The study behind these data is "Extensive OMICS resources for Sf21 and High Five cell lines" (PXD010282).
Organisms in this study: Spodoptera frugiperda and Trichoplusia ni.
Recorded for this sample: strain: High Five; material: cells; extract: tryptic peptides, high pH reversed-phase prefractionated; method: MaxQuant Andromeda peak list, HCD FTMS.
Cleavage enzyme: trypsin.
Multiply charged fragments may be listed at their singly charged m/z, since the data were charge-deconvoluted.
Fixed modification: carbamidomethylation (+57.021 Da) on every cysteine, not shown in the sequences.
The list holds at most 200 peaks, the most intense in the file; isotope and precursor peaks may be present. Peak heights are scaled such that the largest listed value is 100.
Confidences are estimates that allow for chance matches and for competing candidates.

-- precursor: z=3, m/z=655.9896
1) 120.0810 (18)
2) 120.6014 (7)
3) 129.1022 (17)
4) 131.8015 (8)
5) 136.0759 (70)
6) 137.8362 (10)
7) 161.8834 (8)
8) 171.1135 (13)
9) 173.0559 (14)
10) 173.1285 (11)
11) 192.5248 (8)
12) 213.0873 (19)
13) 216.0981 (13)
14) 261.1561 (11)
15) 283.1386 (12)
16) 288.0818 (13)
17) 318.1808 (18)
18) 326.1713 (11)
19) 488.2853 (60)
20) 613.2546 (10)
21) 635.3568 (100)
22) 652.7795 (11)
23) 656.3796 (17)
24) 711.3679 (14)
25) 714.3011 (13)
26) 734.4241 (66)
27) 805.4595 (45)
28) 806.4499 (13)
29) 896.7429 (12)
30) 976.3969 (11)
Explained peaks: 261.1561 -> y2 +NK, 318.1808 -> y3 +G, 488.2853 -> y5 +GL, 635.3568 -> y6 +F, 734.4241 -> y7 +V, 805.4595 -> y8 +A, 173.0559 -> b2 +N(deam)G, 288.0818 -> b3 +D, 613.2546 -> b6 +PDL, 714.3011 -> b7 +T, 129.1022 -> y1-H2O, 171.1135 -> int GL, 213.0873 -> int DP, 326.1713 -> int PDL, 120.0810 -> imm F, 136.0759 -> imm Y
Candidate peptides:
* N(deam)GDPDLTGLNYAVFGLGNK (prob. 98%)
Formula: C87H132N22O30 | Cleavages seen: 10 of 18 | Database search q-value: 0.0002 | Protein match: NADPH--cytochrome P450 reductase (LOC113507001, A0A7E5WXT0) | Species: Trichoplusia ni | Measured neutral mass: 1964.947 Da | Order not shown by the fragments: N1-G2, P4-L6, G8-Y11, G15-L16, N18-K19